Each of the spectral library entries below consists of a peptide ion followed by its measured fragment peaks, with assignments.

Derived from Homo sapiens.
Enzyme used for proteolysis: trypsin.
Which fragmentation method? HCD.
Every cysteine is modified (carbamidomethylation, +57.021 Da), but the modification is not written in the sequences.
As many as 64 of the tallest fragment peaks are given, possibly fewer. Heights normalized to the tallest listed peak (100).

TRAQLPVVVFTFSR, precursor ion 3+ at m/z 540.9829
101.072 10 immonium Q
102.056 12
110.072 15
115.087 9
119.086 8
120.081 87 immonium F
129.103 27
130.087 10
133.065 34
136.076 24
137.117 11
143.118 9
147.113 11
157.134 14
169.134 20 PV-CO internal
171.150 17 VV-CO internal
173.129 21
175.120 31 y1
181.140 9
185.129 13
185.165 19
187.108 14
187.145 10
197.129 13 PV internal
199.145 8 VV internal
199.181 8
201.124 29
213.161 22
215.104 9
219.150 11
221.129 7
229.119 12
282.019 8
294.182 15
296.198 8 PVV internal
301.061 8
302.151 8
334.199 35 b6^2
376.726 9
383.734 12 b7^2
409.220 19 y3
430.792 9
433.268 12 b8^2
457.253 14 b4
494.263 12
510.269 50 y4
543.122 9
570.338 71 b5
600.384 8
607.348 8
639.325 9 y5-H2O
647.355 12
657.338 100 y5
738.465 25 a7
756.407 79 y6
766.460 88 b7
771.477 9
786.487 13
837.536 19 a8
855.475 41 y7
857.531 11
865.530 63 b8
871.501 8
964.601 16 b9
Probability: 99%

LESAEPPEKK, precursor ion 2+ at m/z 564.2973
129.102 7 y1-H2O
130.086 2 y1-NH3
131.081 3 SA-CO internal
147.112 4 y1
152.107 3
159.076 7 SA internal
170.117 2
180.101 2
195.112 1 PP internal
197.128 6
199.071 2
199.107 2 EP-CO internal
201.087 4 AE internal
215.139 51 a2
224.102 2
227.102 5 EP internal
240.133 2
243.133 31 b2
257.197 2 y2-H2O
270.108 6 ESA-H2O internal
275.207 9 y2
288.118 5 ESA internal
312.155 6 b3-H2O
324.154 10 EPP internal
330.166 5 b3
342.164 2
355.197 11 y6-H2O^2
373.208 2 a4
383.191 4 b4-H2O
386.239 1 y3-H2O
399.150 2
401.201 2 b4
404.251 2 y3
417.161 2 ESAE internal
434.230 2 y8-H2O^2
443.237 8 y8^2
452.249 24 PPEK internal
470.260 12
498.753 4 y9-H2O^2
501.302 8 y4
507.759 3 y9^2
512.233 2 b5-H2O
546.786 2
555.293 2 precursor-H2O^2
580.344 17 y5-H2O
581.355 3
598.354 100 y5
611.267 3
709.387 8 y6-H2O
727.396 5 y6
798.433 8 y7
867.456 2 y8-H2O
885.465 52 y8
996.490 3 y9-H2O
1014.508 5 y9
Probability: 99%

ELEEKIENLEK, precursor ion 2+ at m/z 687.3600
126.210 3
127.037 3
129.066 4
129.095 4
129.103 66 y1-H2O
130.086 28 y1-NH3
133.690 3
141.066 7
147.113 42 y1
147.563 5
169.099 5
175.119 14
197.128 30
212.050 4
215.139 74 a2
222.124 9
225.124 33 b2-H2O
233.150 9
238.120 8
240.134 30
241.082 11 EE-H2O internal
243.134 24 b2
258.145 37 y2-H2O
259.093 13 EE internal
269.977 5
270.145 12
272.172 100
273.034 7
274.013 8
276.157 13 y2
284.010 24
294.036 5
312.162 6
315.041 70
329.192 8
338.923 5
339.167 7 IEN-H2O internal
354.166 10 b3-H2O
357.178 20 IEN internal
383.229 22
400.512 6
401.240 38
483.210 6 b4-H2O
488.276 9
496.991 23
503.283 27 y4
526.610 6
539.006 8
557.296 9 y9-H2O^2
614.310 6 b10^2
632.333 42
633.328 7
678.355 26 precursor-H2O^2
709.399 9
710.389 8
723.339 7
724.393 9 b6-H2O
727.395 8 y6-H2O
745.411 60 y6
873.504 30 y7
1003.543 9
1068.455 7
1131.588 26 y9
1235.235 8
Probability: 99%

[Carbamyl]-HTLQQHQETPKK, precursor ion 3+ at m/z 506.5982
110.072 100 immonium H
120.081 23
129.102 91 y1-H2O
130.086 32 y1-NH3
147.113 65 y1
153.077 37 a1
156.077 6
163.086 9
173.128 27
181.072 35 b1
187.145 6
201.124 6
221.103 6
226.155 75 PK internal
239.114 13
265.092 6
282.120 7 b2
306.156 8
334.149 13
359.193 6
372.259 18 y3
394.694 6 b6^2
419.994 6
434.239 9 y7^2
450.209 6 b7-NH3^2
467.594 14
473.308 9 y4
478.756 16
480.254 15
486.259 73
488.917 6
489.253 8
489.755 9 y8-NH3^2
492.263 97
494.919 35
495.253 41
498.265 6 y8^2
500.594 18 precursor-H2O^3
500.924 87 precursor-NH3^3
543.256 10
544.777 6
552.265 10
553.291 11 y9-H2O^2
553.785 10 y9-NH3^2
562.295 6 y9^2
584.341 6 y5-H2O
601.293 6
602.354 11 y5
608.318 10
610.550 6
618.838 17 y10^2
634.297 6 b5-NH3
649.792 7
652.341 6
656.331 6
658.307 24
660.354 6 y11-H2O^2
664.837 13
669.361 42 y11^2
673.844 7
674.351 8
713.381 6 y6-NH3
730.408 18 y6
867.453 8
Probability: 99%